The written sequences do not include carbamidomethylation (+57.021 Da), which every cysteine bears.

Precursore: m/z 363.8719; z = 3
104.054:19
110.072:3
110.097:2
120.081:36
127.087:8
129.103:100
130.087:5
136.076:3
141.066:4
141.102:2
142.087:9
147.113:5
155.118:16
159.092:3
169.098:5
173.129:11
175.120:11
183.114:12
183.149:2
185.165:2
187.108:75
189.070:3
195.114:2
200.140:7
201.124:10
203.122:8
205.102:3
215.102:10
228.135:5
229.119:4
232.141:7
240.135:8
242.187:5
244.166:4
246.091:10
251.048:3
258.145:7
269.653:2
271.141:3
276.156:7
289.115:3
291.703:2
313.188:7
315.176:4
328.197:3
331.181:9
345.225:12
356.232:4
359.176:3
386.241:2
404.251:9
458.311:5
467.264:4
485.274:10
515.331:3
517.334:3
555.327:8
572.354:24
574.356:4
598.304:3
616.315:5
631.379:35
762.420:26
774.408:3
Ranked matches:
  LDVMGGLKEK, 0.99
Error: +3.6 ppm
Matched intensity: 41%
Cleavages seen: 8 of 9
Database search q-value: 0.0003
Observed mass: 1088.594 Da
Fragment annotation:
147.113  y1
276.156  y2
404.251  y3
517.334  y4
574.356  y5
631.379  y6
762.420  y7
229.119  b2
129.103  y1-H2O
130.087  y1-NH3
258.145  y2-H2O
386.241  y3-H2O
201.124  a2
228.135  internal GGL
246.091  internal MGG
356.232  internal GGLK
359.176  internal MGGL
104.054  imm(M)

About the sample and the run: The sample: material: cell pellet. Digestion enzyme: trypsin. The instrument used was Q Exactive.